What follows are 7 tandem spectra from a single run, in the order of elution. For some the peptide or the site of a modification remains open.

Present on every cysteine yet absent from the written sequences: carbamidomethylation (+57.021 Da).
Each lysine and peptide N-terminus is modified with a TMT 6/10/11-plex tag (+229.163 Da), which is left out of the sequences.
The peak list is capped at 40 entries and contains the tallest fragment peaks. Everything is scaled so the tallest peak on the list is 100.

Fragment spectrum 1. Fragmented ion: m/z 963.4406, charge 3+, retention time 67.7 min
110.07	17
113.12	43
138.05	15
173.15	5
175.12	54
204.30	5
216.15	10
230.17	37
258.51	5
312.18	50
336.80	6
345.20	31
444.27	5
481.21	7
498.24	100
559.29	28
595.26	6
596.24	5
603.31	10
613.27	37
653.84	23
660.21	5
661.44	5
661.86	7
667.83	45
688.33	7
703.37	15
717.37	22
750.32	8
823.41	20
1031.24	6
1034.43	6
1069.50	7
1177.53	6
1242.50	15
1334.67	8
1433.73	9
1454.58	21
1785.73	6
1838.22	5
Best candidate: DVDECKEVPDACFNHN(deam)GEHR with an M+1 precursor (very likely)
Matched peaks: 175.12 [y1], 312.18 [y2], 498.24 [y4], 613.27 [y5], 750.32 [y6], 1242.50 [y10], 1454.58 [y12], 345.20 [b1], 444.27 [b2], 559.29 [b3], 688.33 [b4], 603.31 [b6^2], 1334.67 [b7], 667.83 [b7^2], 1433.73 [b8], 717.37 [b8^2], 823.41 [b10^2], 1069.50 [b14^2], 481.21 [y4-NH3], 595.26 [y5-H2O], 596.24 [y5-NH3], 110.07 [Imm-H], 230.17 [intact tag]

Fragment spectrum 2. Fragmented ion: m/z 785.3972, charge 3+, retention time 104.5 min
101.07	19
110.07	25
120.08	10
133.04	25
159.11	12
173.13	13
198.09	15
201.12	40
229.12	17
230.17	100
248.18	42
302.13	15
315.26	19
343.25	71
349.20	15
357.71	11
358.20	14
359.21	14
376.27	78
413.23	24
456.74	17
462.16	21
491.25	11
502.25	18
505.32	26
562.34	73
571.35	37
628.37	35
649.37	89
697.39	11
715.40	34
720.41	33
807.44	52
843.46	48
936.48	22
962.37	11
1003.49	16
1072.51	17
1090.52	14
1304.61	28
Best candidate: LPMGSQCSVDLESASGEK with an M+1 precursor (near certain)
Matched peaks: 376.27 [y1], 505.32 [y2], 562.34 [y3], 649.37 [y4], 720.41 [y5], 807.44 [y6], 936.48 [y7], 343.25 [b1], 571.35 [b3], 628.37 [b4], 715.40 [b5], 843.46 [b6], 1003.49 [b7], 1090.52 [b8], 1304.61 [b10], 697.39 [b5-H2O], 1072.51 [b8-H2O], 315.26 [a1], 201.12 [internal DL-CO], 229.12 [internal DL], 302.13 [internal SVD], 462.16 [internal CSVD], 101.07 [Imm-Q], 133.04 [Imm-C(cam)], 230.17 [intact tag]

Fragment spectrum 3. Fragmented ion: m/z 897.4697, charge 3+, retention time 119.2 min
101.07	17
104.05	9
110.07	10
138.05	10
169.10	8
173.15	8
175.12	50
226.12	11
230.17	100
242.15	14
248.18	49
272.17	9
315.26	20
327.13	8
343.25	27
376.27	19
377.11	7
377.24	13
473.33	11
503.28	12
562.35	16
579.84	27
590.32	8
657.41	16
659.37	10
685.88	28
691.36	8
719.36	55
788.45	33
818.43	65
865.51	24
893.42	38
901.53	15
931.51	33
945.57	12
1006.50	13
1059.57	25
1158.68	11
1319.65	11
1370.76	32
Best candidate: ICSEVLQMEPDNVNALKDR with an M+1 precursor (near certain)
Matched peaks: 175.12 [y1], 945.57 [y6], 1158.68 [y8], 579.84 [y8^2], 1370.76 [y10], 685.88 [y10^2], 343.25 [b1], 503.28 [b2], 590.32 [b3], 719.36 [b4], 818.43 [b5], 931.51 [b6], 1059.57 [b7], 1319.65 [b9], 315.26 [a1], 691.36 [a4], 242.15 [internal LQ], 327.13 [internal PDN], 377.11 [internal CSE], 657.41 [internal ALKD], 101.07 [Imm-Q], 104.05 [Imm-M], 230.17 [intact tag]

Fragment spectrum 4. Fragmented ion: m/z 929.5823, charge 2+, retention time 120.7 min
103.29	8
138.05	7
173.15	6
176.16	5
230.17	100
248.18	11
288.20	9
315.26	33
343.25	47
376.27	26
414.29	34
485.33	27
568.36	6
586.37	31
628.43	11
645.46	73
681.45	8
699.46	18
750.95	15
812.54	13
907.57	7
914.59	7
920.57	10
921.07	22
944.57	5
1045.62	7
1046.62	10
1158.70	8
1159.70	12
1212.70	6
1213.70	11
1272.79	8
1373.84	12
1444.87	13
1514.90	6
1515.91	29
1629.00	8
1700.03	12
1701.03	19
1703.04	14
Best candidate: IAATILTSPDLRK with an M+1 precursor (near certain)
Matched peaks: 376.27 [y1], 645.46 [y3], 944.57 [y6], 1045.62 [y7], 1158.70 [y8], 1514.90 [y12], 343.25 [b1], 414.29 [b2], 485.33 [b3], 586.37 [b4], 699.46 [b5], 812.54 [b6], 1212.70 [b10], 628.43 [y3-NH3], 568.36 [b4-H2O], 681.45 [b5-H2O], 315.26 [a1], 920.57 [precursor-NH3^2], 230.17 [intact tag], 1046.62 [y7 isotope], 1159.70 [y8 isotope], 1213.70 [b10 isotope], 1515.91 [y12 isotope]

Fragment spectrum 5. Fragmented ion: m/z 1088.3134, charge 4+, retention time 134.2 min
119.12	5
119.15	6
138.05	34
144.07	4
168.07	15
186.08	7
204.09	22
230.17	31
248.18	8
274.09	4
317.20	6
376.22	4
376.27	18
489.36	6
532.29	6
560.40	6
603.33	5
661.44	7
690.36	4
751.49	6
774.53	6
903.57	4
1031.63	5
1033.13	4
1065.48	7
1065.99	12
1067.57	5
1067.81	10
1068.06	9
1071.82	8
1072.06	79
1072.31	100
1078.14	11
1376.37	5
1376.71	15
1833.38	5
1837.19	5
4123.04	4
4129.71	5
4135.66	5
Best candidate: SSQASGM(ox)SEQASATCPPRDPEQVAELKQELTALK with an M+2 precursor (likely); alternatively SSQASGMSEQASATCP(ox)PRDPEQVAELKQELTALK with an M+2 precursor (long shot); alternatively SSQASGMSEQASATCPP(ox)RDPEQVAELKQELTALK with an M+2 precursor (long shot)
Matched peaks, taking the likeliest candidate: 376.27 [y1], 489.36 [y2], 560.40 [y3], 661.44 [y4], 774.53 [y5], 903.57 [y6], 1031.63 [y7], 751.49 [y9^2], 1078.14 [y15^2], 317.20 [b1], 532.29 [b3], 603.33 [b4], 690.36 [b5], 1071.82 [precursor-CH4SO^4], 230.17 [intact tag], 1072.06 [precursor-CH4SO^4 isotope], 1072.31 [precursor-CH4SO^4 2nd isotope]

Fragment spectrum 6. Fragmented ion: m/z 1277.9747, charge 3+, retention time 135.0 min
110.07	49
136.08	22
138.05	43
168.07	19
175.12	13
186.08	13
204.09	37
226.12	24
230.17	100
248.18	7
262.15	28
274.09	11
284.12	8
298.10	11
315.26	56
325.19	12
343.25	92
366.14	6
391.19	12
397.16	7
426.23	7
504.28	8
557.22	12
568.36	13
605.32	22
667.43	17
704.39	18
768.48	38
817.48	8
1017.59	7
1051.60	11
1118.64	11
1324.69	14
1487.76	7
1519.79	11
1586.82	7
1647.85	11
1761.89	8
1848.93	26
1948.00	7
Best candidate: IPQVTPADSGEYVCHVSNGAGSQETSLIVTIESR with an M+1 precursor (near certain)
Matched peaks: 175.12 [y1], 262.15 [y2], 391.19 [y3], 504.28 [y4], 605.32 [y5], 704.39 [y6], 817.48 [y7], 1017.59 [y9], 1118.64 [y10], 1519.79 [y14], 1647.85 [y16], 1761.89 [y17], 1848.93 [y18], 1948.00 [y19], 343.25 [b1], 568.36 [b3], 667.43 [b4], 768.48 [b5], 1051.60 [b8], 1324.69 [b11], 1487.76 [b12], 1586.82 [b13], 315.26 [a1], 226.12 [internal PQ], 284.12 [internal PAD], 298.10 [internal CH], 325.19 [internal PQV], 397.16 [internal VCH], 426.23 [internal PQVT], 557.22 [internal PADSGE], 110.07 [Imm-H], 136.08 [Imm-Y], 230.17 [intact tag]

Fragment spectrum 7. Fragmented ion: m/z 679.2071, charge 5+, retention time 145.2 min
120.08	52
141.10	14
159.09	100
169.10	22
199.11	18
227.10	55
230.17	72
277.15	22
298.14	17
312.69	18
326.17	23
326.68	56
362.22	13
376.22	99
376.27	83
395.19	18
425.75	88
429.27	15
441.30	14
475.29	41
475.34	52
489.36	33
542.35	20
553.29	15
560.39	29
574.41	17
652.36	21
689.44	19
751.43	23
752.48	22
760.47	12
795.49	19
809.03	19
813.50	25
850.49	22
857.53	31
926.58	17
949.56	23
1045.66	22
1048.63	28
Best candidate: GHEVVVVVPEVSWQLTKPLNFVVK with an M+1 precursor (near certain)
Matched peaks: 376.27 [y1], 475.34 [y2], 574.41 [y3], 1045.66 [y7], 752.48 [y9^2], 809.03 [y10^2], 553.29 [b3], 277.15 [b3^2], 652.36 [b4], 326.68 [b4^2], 751.43 [b5], 376.22 [b5^2], 850.49 [b6], 425.75 [b6^2], 949.56 [b7], 475.29 [b7^2], 1048.63 [b8], 199.11 [internal PE-CO], 227.10 [internal PE], 326.17 [internal VPE], 120.08 [Imm-F], 159.09 [Imm-W], 230.17 [intact tag]

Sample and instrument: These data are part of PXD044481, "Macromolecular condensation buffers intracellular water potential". The material is from Mus musculus. Lysis in urea, Lys-C/trypsin digestion, TMT10plex labelling, pooled, basic pH reverse-phase fractionation into 18 fractions, nanoLC-MS/MS on Q Exactive Plus, data-dependent acquisition. Recorded for this sample: material: primary lung fibroblasts; tmt channels: control, hypoosmotic, hyperosmotic, low temperature, high temperature (duplicates) mixed in one run. Peptides were produced with trypsin as the protease. The fragmentation method was HCD.